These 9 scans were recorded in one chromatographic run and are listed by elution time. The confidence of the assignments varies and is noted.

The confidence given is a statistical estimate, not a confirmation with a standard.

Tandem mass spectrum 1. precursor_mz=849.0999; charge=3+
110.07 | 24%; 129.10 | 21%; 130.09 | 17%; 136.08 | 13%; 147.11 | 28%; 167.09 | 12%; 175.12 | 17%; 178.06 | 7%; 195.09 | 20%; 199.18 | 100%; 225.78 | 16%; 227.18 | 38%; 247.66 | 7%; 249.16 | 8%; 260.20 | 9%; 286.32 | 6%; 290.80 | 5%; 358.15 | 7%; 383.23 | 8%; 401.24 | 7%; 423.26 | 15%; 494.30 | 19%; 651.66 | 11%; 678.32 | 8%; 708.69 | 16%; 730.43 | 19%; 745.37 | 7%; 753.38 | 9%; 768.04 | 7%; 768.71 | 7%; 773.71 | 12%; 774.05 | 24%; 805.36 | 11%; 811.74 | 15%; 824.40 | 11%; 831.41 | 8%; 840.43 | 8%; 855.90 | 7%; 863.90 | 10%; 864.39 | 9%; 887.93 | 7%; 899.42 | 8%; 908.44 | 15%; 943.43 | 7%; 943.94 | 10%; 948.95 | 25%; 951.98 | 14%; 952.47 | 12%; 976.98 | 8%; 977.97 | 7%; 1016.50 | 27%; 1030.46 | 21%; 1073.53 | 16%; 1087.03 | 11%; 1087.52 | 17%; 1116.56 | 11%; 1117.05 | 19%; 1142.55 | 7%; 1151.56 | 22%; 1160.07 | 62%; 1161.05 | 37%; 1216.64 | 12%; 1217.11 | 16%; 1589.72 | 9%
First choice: IISSIEQKEESRGNEDHVAYIK
Conf.: likely, 75%
Measured neutral mass: 2544.278 Da
Interpreted peaks: [(147.11, "y1+"), (260.20, "y2+"), (423.26, "y3+"), (494.30, "y4+"), (247.66, "y4++"), (730.43, "y6+"), (951.98, "y16++"), (1016.50, "y17++"), (1116.56, "y19++"), (1160.07, "y20++"), (1216.64, "y21++"), (227.18, "b2+"), (401.24, "b4+"), (908.44, "b16++"), (976.98, "b17++"), (129.10, "y1-H2O+"), (130.09, "y1-NH3+"), (1151.56, "y20-NH3++"), (383.23, "b4-H2O+"), (199.18, "a2+"), (110.07, "imm(H)"), (136.08, "imm(Y)"), (1117.05, "y19++ isotope")]

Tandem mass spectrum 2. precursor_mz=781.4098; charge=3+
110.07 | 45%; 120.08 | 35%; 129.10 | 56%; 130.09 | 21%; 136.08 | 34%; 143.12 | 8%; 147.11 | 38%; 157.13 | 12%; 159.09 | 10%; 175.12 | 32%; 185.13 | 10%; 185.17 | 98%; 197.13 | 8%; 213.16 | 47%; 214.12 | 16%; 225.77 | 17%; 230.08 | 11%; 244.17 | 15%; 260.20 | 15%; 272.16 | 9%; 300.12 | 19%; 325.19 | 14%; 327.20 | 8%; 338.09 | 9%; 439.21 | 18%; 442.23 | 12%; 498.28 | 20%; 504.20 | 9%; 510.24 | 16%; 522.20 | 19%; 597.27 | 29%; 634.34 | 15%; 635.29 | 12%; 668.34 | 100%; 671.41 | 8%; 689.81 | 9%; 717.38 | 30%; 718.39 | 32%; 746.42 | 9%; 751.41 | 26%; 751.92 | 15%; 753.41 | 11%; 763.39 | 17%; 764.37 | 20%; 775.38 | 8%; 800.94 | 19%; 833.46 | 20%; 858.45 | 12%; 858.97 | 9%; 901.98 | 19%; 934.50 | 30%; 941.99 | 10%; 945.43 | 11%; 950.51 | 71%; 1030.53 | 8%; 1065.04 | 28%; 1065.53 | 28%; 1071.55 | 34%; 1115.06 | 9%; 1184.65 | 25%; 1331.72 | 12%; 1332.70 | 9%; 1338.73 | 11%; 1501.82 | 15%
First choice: IVNDPSDVGLFLHTSGTTSRPK as its M+1 isotope
Conf.: confident, 99%
Elemental formula: C102H165N29O34
Matched intensity: 54%
Measured neutral mass: 2341.208 Da (M+1 peak)
Residues whose order the peaks leave open: I1-V2, G9-L10, G16-R20
Interpreted peaks: [(147.11, "y1+"), (244.17, "y2+"), (746.42, "y7+"), (833.46, "y8+"), (934.50, "y9+"), (1071.55, "y10+"), (1184.65, "y11+"), (1331.72, "y12+"), (1501.82, "y14+"), (751.41, "y14++"), (800.94, "y15++"), (858.45, "y16++"), (901.98, "y17++"), (950.51, "y18++"), (1065.04, "y20++"), (213.16, "b2+"), (327.20, "b3+"), (442.23, "b4+"), (129.10, "y1-H2O+"), (130.09, "y1-NH3+"), (941.99, "y18-NH3++"), (185.17, "a2+"), (214.12, "int VN"), (230.08, "int ND"), (300.12, "int DPS"), (110.07, "imm(H)"), (120.08, "imm(F)")]

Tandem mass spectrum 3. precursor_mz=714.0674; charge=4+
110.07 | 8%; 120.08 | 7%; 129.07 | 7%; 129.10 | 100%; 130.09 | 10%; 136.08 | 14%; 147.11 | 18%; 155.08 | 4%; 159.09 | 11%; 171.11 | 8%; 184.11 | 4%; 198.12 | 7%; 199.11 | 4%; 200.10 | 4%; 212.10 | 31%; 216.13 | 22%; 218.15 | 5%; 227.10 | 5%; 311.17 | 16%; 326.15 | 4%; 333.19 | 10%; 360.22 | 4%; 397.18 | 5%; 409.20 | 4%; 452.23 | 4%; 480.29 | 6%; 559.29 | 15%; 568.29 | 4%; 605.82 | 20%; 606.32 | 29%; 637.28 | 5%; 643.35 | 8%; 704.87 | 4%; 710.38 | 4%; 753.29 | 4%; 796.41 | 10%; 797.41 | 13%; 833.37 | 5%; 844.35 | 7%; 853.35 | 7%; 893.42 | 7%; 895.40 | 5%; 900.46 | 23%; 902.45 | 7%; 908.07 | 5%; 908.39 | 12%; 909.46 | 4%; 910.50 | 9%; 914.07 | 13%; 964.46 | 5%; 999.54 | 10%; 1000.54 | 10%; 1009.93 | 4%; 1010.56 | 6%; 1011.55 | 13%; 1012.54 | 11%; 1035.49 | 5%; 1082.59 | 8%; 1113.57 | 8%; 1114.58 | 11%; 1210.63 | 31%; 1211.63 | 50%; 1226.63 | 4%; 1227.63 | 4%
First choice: IGGANHSHATQDLYDSIAAGNYPEWK with a calcium ion in place of two protons (+37.947 Da) (unlocalised)
Conf.: possible, 40%
Measured neutral mass: 2852.240 Da
Interpreted peaks: [(147.11, "y1+"), (333.19, "y2+"), (559.29, "y4+"), (893.42, "y7+"), (964.46, "y8+"), (1035.49, "y9+"), (914.07, "y25+++"), (171.11, "b2+"), (397.18, "b12+++"), (853.35, "b16++"), (129.10, "y1-H2O+"), (130.09, "y1-NH3+"), (844.35, "b16-H2O++"), (110.07, "imm(H)"), (136.08, "imm(Y)"), (159.09, "imm(W)")]

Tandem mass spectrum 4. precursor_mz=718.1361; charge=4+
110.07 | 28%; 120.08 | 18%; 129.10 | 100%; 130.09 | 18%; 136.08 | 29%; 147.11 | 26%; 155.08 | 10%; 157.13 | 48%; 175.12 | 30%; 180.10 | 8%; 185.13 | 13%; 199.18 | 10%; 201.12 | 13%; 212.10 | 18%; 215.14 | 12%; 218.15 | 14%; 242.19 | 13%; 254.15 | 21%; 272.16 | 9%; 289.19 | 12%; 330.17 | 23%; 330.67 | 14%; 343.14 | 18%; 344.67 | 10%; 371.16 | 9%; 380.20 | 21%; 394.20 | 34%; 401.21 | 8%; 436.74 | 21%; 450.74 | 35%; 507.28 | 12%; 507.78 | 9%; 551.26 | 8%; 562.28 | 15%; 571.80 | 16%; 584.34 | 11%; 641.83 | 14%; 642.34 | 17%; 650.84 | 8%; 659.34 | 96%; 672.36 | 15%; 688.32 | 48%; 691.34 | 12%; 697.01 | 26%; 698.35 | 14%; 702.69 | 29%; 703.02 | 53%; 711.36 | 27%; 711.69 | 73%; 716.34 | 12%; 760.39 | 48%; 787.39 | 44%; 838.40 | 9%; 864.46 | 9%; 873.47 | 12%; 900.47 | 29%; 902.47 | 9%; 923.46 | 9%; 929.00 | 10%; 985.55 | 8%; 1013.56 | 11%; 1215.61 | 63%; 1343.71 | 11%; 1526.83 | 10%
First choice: no reliable match
Measured neutral mass: 2868.515 Da

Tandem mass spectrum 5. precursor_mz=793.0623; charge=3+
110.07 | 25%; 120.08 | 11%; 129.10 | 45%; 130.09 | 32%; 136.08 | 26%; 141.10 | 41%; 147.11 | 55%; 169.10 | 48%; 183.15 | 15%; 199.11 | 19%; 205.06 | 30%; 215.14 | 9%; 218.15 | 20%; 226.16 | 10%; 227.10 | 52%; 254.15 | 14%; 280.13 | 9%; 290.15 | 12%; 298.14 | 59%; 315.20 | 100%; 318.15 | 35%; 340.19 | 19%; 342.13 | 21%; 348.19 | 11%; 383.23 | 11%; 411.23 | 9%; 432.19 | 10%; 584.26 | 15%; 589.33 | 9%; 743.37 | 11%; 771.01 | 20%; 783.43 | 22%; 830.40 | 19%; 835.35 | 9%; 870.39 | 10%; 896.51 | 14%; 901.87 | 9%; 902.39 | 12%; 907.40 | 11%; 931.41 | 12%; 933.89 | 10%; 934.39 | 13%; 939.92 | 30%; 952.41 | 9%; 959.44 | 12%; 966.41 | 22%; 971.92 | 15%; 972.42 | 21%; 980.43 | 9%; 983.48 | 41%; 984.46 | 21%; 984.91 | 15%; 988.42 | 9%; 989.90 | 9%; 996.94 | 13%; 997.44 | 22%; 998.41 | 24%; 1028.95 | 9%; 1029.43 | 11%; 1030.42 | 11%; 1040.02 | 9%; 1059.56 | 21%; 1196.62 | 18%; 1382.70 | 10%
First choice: APELPEDIEWHYIGHLQSNK as its M+1 isotope
Conf.: confident, 99%
Elemental formula: C108H158N28O33
Matched intensity: 41%
Measured neutral mass: 2376.165 Da (M+1 peak)
Residues whose order the peaks leave open: A1-P2, P5-E9, Y12-H15, L16-Q17, S18-N19
Interpreted peaks: [(147.11, "y1+"), (348.19, "y3+"), (589.33, "y5+"), (1059.56, "y9+"), (1196.62, "y10+"), (1382.70, "y11+"), (983.48, "y16++"), (1040.02, "y17++"), (169.10, "b2+"), (298.14, "b3+"), (411.23, "b4+"), (129.10, "y1-H2O+"), (130.09, "y1-NH3+"), (280.13, "b3-H2O+"), (141.10, "a2+"), (383.23, "a4+"), (340.19, "int PEL"), (342.13, "int PED"), (584.26, "int PEDIE"), (110.07, "imm(H)"), (136.08, "imm(Y)")]

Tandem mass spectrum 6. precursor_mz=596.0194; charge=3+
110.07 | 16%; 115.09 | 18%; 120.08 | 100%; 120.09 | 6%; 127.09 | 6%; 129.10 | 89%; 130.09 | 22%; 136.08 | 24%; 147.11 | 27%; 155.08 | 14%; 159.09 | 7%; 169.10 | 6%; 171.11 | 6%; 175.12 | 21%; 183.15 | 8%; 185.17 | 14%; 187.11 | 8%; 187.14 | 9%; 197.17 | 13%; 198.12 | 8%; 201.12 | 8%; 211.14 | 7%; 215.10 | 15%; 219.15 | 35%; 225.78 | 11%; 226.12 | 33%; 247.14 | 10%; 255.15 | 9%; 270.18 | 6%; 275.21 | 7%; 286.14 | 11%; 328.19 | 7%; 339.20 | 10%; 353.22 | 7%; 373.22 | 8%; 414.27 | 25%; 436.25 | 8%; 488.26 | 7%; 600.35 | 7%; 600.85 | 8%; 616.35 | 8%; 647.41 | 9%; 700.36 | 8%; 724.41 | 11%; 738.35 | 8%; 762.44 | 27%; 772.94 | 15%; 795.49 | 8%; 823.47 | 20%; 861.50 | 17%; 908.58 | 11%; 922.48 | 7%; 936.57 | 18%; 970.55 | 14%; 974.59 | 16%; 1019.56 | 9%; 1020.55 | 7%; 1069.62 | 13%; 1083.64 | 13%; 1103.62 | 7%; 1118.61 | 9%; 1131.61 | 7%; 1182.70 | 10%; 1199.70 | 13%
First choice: no confident match
Measured neutral mass: 1785.036 Da

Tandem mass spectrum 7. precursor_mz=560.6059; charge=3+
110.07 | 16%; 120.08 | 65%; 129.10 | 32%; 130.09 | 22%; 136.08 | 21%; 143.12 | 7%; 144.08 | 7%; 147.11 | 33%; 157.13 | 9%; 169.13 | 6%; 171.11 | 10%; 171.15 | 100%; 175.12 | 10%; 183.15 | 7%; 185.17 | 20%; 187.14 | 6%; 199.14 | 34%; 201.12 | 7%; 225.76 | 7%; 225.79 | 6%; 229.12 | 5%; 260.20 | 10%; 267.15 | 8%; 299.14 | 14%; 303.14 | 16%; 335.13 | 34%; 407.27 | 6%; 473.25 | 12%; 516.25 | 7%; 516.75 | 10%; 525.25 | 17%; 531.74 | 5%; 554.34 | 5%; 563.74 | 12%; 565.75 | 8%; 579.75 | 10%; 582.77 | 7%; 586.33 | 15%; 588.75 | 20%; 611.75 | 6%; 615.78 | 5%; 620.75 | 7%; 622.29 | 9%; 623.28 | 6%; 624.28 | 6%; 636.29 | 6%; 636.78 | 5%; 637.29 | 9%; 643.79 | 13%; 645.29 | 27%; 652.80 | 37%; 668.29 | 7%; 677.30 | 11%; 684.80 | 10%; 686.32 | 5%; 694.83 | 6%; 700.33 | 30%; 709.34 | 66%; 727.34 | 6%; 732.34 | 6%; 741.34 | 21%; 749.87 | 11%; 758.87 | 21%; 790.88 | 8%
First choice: VVIGM(ox)DVAASEFFLK with a calcium ion in place of two protons (+37.947 Da); the site is not settled
Conf.: probable, 90%
Measured neutral mass: 1678.796 Da
Interpreted peaks: [(147.11, "y1+"), (260.20, "y2+"), (407.27, "y3+"), (554.34, "y4+"), (582.77, "y10++"), (684.80, "y12++"), (741.34, "y13++"), (790.88, "y14++"), (199.14, "b2+"), (129.10, "y1-H2O+"), (130.09, "y1-NH3+"), (652.80, "y12-CH4SO++"), (709.34, "y13-CH4SO++"), (732.34, "y13-H2O++"), (758.87, "y14-CH4SO++"), (171.15, "a2+"), (120.08, "imm(F)")]

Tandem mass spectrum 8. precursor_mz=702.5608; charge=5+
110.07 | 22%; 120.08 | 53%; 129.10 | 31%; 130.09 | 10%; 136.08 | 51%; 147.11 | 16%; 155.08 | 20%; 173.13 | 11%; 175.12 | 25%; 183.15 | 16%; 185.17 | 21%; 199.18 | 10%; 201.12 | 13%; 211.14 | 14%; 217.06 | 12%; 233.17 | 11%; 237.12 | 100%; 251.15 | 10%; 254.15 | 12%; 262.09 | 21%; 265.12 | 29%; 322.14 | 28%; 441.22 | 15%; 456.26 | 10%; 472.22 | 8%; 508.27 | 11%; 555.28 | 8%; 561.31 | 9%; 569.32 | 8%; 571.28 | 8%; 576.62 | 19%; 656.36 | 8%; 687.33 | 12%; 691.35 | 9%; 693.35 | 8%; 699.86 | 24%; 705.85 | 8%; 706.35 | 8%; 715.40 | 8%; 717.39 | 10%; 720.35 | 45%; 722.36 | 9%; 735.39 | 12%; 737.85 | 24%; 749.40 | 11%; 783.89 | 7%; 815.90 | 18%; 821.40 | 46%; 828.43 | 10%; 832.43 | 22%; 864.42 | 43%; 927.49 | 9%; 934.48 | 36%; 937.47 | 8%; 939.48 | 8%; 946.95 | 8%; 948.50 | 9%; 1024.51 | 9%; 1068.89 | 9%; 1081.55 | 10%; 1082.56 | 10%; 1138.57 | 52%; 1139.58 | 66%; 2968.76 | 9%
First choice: M(ox)NPLVSVLHLYDVVNAPGVTADISHMDTGAVVR as its M+2 isotope
Conf.: possible, 45%
Runners-up: M(ox)NPLVSVLHLYDVVN(deam)APGVTADISHMDTGAVVR as its M+1 isotope (unlikely, 10%)
Measured neutral mass: 3507.768 Da (M+2 peak)
Interpreted peaks for the leading candidate: [(175.12, "y1+"), (717.39, "y7+"), (1082.56, "y31+++"), (262.09, "b2+"), (472.22, "b4+"), (571.28, "b5+"), (699.86, "b12++"), (749.40, "b13++"), (946.95, "y19-H2O++"), (691.35, "b12-NH3++"), (110.07, "imm(H)"), (136.08, "imm(Y)")]

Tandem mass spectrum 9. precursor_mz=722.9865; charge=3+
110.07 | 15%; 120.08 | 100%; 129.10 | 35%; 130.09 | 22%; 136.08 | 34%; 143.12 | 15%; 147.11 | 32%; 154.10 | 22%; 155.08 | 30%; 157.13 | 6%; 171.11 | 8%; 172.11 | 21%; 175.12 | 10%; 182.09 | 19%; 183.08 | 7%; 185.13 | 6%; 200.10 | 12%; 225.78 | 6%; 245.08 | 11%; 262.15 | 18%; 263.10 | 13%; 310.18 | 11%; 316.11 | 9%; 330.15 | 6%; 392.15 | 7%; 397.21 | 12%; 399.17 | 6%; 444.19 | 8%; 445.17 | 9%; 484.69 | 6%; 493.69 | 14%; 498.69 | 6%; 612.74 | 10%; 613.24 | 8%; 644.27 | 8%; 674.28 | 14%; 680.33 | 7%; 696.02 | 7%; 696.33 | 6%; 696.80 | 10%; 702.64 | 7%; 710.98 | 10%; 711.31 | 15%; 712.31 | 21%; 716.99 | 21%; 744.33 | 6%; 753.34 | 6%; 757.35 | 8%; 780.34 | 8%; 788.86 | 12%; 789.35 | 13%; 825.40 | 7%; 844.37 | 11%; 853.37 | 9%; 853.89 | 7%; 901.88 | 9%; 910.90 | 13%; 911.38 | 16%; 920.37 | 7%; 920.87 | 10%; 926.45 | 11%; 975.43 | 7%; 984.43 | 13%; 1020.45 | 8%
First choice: QAFDEAIAELDTLGEESYK + a potassium ion in place of a proton (+37.956 Da) (site open)
Conf.: probable, 90%
Measured neutral mass: 2165.938 Da
Interpreted peaks: [(147.11, "y1+"), (310.18, "y2+"), (397.21, "y3+"), (712.31, "y6+"), (825.40, "y7+"), (926.45, "y8+"), (696.80, "y12++"), (753.34, "y13++"), (788.86, "y14++"), (853.37, "y15++"), (910.90, "y16++"), (984.43, "y17++"), (200.10, "b2+"), (975.43, "b9+"), (129.10, "y1-H2O+"), (130.09, "y1-NH3+"), (744.33, "y13-H2O++"), (780.34, "y14-NH3++"), (844.37, "y15-H2O++"), (901.88, "y16-H2O++"), (182.09, "b2-H2O+"), (183.08, "b2-NH3+"), (330.15, "b3-NH3+"), (444.19, "b4-H2O+"), (445.17, "b4-NH3+"), (644.27, "b6-H2O+"), (757.35, "b7-H2O+"), (172.11, "a2+"), (716.99, "p-H2O+++"), (143.12, "int LG-CO"), (157.13, "int AI-CO"), (171.11, "int LG"), (185.13, "int AI"), (245.08, "int DE"), (263.10, "int FD"), (316.11, "int DEA"), (392.15, "int FDE"), (120.08, "imm(F)"), (136.08, "imm(Y)")]

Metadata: enzyme=trypsin. Fragmented by HCD.